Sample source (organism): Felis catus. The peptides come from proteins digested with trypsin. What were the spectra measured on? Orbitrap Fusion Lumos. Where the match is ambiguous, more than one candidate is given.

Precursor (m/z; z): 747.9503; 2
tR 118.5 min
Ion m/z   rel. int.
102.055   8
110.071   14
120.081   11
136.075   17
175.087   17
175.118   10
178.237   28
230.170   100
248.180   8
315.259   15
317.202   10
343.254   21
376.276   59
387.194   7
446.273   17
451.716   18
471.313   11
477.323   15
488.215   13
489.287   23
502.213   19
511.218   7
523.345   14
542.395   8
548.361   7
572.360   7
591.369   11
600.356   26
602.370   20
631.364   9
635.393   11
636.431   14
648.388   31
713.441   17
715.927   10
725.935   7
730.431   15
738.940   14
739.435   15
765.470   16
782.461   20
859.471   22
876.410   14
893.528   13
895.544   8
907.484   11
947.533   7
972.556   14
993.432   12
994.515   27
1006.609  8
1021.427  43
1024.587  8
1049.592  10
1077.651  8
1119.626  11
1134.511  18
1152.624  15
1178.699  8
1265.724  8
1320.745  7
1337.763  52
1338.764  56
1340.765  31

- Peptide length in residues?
  It has 9 residues.

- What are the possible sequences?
  - [+229.1629]-LQEIFSTAK[+229.1629] (confidence 0.98)

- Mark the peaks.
  376.276: y1, 548.361: y3, 635.393: y4, 782.461: y5, 895.544: y6, 1024.587: y7, 343.254: b1, 471.313: b2, 600.356: b3, 713.441: b4, 947.533: b6, 1119.626: b8, 315.259: a1, 572.360: a3, 738.940: p-H2O^2, 739.435: p-NH3^2, 102.055: immonium E, 120.081: immonium F, 230.170: tag ion